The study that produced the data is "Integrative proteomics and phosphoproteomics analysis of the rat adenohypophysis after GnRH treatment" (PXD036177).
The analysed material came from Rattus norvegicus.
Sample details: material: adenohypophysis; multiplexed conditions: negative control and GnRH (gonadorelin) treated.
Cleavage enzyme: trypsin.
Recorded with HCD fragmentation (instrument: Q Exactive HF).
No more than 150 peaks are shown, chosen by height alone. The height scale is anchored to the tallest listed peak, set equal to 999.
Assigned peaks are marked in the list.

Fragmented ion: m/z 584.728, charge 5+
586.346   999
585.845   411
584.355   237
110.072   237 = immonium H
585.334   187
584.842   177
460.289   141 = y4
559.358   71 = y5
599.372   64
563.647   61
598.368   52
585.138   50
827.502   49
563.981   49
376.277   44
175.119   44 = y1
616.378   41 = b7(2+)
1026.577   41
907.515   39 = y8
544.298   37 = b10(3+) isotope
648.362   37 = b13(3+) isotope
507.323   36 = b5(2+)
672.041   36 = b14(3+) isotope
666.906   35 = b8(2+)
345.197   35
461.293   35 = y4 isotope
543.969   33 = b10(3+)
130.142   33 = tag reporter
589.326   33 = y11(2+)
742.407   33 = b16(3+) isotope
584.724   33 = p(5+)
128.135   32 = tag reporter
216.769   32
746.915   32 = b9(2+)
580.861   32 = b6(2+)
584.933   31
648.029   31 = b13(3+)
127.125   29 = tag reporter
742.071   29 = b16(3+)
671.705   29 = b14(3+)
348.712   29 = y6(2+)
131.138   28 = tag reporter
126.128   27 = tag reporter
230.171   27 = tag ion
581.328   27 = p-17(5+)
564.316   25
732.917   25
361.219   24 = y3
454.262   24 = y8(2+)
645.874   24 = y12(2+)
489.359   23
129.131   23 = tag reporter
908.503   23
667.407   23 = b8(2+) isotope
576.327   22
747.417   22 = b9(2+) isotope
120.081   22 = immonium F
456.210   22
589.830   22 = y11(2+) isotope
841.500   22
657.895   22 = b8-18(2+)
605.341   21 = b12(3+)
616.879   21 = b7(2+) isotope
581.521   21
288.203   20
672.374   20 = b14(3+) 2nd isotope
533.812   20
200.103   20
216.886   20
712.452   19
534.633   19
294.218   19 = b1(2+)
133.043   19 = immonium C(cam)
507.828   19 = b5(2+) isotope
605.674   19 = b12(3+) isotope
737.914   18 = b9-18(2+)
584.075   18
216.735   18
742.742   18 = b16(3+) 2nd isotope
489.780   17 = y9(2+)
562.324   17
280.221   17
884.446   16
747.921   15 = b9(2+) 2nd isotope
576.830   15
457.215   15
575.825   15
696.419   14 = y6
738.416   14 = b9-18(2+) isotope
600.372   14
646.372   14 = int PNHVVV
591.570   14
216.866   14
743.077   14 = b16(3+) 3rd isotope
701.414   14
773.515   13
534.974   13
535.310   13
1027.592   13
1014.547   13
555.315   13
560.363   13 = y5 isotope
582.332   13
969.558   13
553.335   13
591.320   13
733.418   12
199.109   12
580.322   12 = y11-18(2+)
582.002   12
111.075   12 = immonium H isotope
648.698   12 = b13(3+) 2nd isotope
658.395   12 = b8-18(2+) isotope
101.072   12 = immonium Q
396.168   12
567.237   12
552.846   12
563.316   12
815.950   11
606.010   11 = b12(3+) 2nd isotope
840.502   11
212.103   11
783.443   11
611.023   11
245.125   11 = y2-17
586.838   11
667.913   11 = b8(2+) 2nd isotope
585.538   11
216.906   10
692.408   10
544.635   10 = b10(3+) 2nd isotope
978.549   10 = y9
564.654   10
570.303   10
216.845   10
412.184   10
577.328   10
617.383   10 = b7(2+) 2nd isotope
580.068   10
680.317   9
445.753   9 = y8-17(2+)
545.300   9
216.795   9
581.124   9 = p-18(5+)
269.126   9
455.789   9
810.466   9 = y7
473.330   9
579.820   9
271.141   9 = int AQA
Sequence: (tmt)-K(tmt)PVTEFATC(cam)HLAQAPNHVVVSR [confident, 99%]
Mods: a TMT 6/10/11-plex tag on the N-terminus, a TMT 6/10/11-plex tag on K1 and carbamidomethylation on C9 | Calculated monoisotopic mass: 2918.5955 Da | Matched intensity: 36% | Cleavages seen: 17 of 21 | Measured neutral mass: 2918.604 Da | Order taken from the database: P2-E5, V20-S21